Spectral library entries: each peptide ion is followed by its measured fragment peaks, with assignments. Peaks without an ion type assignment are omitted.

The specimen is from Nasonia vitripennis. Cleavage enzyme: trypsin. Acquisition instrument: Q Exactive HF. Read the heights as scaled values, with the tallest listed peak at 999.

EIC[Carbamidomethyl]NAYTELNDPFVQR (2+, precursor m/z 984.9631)
136.08[64][immonium Y]  175.12[104][y1]  186.09[23][internal NA]  215.14[118][a2]  225.12[27][b2-18]  243.13[43][b2]  275.08[169][internal C[Carbamidomethyl]N]  303.18[156][y2]  346.12[174][internal C[Carbamidomethyl]NA]  385.15[109][b3-18]
402.24[70][y3]  403.16[57][b3]  499.19[72][b4-18]  500.18[40][b4-17]  509.18[31][internal C[Carbamidomethyl]NAY]  560.25[26][a5]  570.23[321][b5-18]  588.24[155][b5]  629.34[33][y5-17]  646.37[999][y5]
734.28[36][b6-17]  751.31[23][b6]  761.39[111][y6]  834.34[23][b7-18]  875.44[202][y7]  988.52[247][y8]  1100.54[32][y9-17]  1117.56[219][y9]  1201.59[32][y10-17]  1218.61[472][y10]
1363.67[36][y11-18]  1364.66[41][y11-18 isotope]  1381.67[403][y11]  1452.71[119][y12]  1566.75[97][y13]
Reliability: high

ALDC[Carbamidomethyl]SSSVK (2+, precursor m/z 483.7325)
72.08[116][immonium V]  84.08[283][immonium K-17]  86.10[754][immonium L/I]  88.04[22][immonium D]  129.10[437][y1-18]  130.09[102][y1-17]  147.11[188][y1]  157.13[999][a2]  185.13[315][b2]  201.12[30][internal LD-28]
229.12[27][internal LD]  246.18[19][y2]  248.07[18][internal C[Carbamidomethyl]S]  300.15[17][b3]  333.22[23][y3]  420.25[30][y4]  507.28[104][y5]  667.31[170][y6]  782.34[507][y7]
Reliability: high

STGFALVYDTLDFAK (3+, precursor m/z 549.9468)
120.08[341][immonium F]  129.10[230][y1-18]  130.09[105][y1-17]  136.08[999][immonium Y]  147.11[193][y1]  161.09[87][a2]  187.14[187][internal TL-28]  189.09[157][b2]  200.14[61][y2-18]  205.10[95][internal GF]
215.14[86][internal TL]  217.08[99][internal DT]  218.15[131][y2]  219.11[57][internal FA]  228.10[60][b3-18]  251.10[63][internal YD-28]  276.13[159][internal GFA]  279.10[155][internal YD]  330.17[80][internal DTL]  365.22[156][y3]
375.17[74][b4-18]  377.18[53][internal TGFA]  380.15[85][internal YDT]  389.22[75][internal GFAL]  445.19[57][internal DTLD]  446.20[188][b5-18]  464.21[113][b5]  480.24[203][y4]  559.29[136][b6-18]  577.30[106][b6]
593.33[166][y5]  676.36[67][b7]  694.38[331][y6]  791.40[108][y7-18]  809.40[418][y7]  954.46[91][b9]  972.47[343][y8]  1071.53[69][y9]
Reliability: high

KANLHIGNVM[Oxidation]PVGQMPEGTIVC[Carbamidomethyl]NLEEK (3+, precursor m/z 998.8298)
276.16[65][y2]  382.21[90][internal PVGQ]  547.79[114][b10(2+)]  564.32[69][b5]  632.33[79][y5]  645.85[75][b12(2+)]  674.36[57][b13(2+)]  677.41[119][b6]  694.84[185][y12(2+)]  738.39[154][b14(2+)]
760.35[63][y13(2+)]  792.35[156][y6]  795.40[52][b15-17(2+)]  803.91[206][b15(2+)]  891.42[188][y7]  947.54[132][b9]  950.96[75][y17(2+)]  977.50[68][parent-64(3+)]  1004.51[107][y8]  1030.58[80][b10-64]
1065.01[88][y19-18(2+)]  1065.49[70][y19-17(2+)]  1094.58[206][b10]  1105.55[63][y9]  1162.57[220][y10]  1370.65[58][y12-18]  1388.67[999][y12]  1519.70[70][y13]  1542.81[55][b15-64]  1606.82[109][b15]
1704.78[92][y15]
Reliability: high